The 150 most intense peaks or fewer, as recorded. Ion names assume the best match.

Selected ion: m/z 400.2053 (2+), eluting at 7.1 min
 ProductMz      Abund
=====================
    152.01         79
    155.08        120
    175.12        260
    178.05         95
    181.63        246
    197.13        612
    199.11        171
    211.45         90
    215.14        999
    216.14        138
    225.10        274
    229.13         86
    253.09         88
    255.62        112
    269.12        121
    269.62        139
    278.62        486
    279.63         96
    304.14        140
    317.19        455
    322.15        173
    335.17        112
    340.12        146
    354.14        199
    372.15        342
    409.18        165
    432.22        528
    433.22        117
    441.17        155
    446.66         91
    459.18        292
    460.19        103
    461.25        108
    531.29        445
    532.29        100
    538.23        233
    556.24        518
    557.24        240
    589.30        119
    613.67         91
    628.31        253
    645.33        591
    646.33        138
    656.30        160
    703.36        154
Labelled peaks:
  155.08 b2
  175.12 y1
  229.13 y2-NH3
  269.12 b3
  317.19 y3
  432.22 y4
  433.22 y4 M+1
  531.29 y5
  532.29 y5 M+1
  628.31 y6-NH3
  645.33 y6
  646.33 y6 M+1
Shortlist:
1) GPNVDAAR [0.99]
Chemical formula: C32H54N12O12
Precursor mass error: -3.0 ppm
Share of listed intensity explained: 31%
Bond coverage: 5 of 7
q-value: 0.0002

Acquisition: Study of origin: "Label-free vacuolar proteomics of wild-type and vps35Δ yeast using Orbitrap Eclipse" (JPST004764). Sample from Saccharomyces cerevisiae. Conditions of this sample: strain: BY4741; material: isolated vacuoles; genotype: wild type; time: stationary phase. The digest was prepared with trypsin. How were the spectra acquired? On Orbitrap Eclipse, using HCD.